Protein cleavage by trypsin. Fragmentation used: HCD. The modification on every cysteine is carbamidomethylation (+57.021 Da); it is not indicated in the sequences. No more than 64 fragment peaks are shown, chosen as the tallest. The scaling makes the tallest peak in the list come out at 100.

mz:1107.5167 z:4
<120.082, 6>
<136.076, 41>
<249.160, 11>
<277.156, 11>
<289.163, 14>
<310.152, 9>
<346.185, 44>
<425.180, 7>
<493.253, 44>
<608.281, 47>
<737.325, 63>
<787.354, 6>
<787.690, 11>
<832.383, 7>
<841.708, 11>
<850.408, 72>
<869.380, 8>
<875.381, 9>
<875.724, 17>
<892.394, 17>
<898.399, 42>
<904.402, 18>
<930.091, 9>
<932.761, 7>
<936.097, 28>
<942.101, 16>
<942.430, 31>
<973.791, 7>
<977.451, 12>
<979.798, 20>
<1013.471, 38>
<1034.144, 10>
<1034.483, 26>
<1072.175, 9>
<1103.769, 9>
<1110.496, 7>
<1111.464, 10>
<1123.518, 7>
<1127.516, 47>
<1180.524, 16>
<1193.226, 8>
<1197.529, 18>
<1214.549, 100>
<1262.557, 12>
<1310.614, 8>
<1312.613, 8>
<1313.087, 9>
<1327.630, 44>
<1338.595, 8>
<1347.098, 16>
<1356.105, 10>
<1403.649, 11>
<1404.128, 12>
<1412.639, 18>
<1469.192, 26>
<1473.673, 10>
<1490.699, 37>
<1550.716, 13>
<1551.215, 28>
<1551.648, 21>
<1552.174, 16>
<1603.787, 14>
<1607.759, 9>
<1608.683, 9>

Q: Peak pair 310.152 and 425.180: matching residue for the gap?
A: The gap is 115.028, which matches aspartate (D), residue mass 115.027.

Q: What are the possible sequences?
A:
1. TAHDEYWHAHVDKVTYGSFDYTSLLYLSNYLEDFGGGR, secure

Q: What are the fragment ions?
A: Imm-F 120.082, Imm-Y 136.076, internal LY-CO 249.160, internal LY 277.156, y3+ 289.163, b3+ 310.152, y4+ 346.185, b4+ 425.180, y5+ 493.253, y6+ 608.281, y7+ 737.325, b20+++ 787.354, b20+++ isotope 787.690, b21+++ 841.708, y8+ 850.408, b23+++ 904.402, b24+++ 942.101, b24+++ isotope 942.430, b16++ 977.451, b25+++ 979.798, y9+ 1013.471, b26+++ 1034.144, b26+++ isotope 1034.483, y10-NH3+ 1110.496, b9+ 1111.464, y10+ 1127.516, b20++ 1180.524, b30+++ 1193.226, y11-NH3+ 1197.529, y11+ 1214.549, y12-NH3+ 1310.614, y12+ 1327.630, b23-H2O++ 1347.098, b23++ 1356.105, b24-H2O++ 1403.649, b24-NH3++ 1404.128, b24++ 1412.639, b25++ 1469.192, y13-NH3+ 1473.673, y13+ 1490.699, b26++ 1550.716, b26++ isotope 1551.215, y14+ 1603.787

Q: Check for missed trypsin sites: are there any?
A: Count: 1. Location: after K13.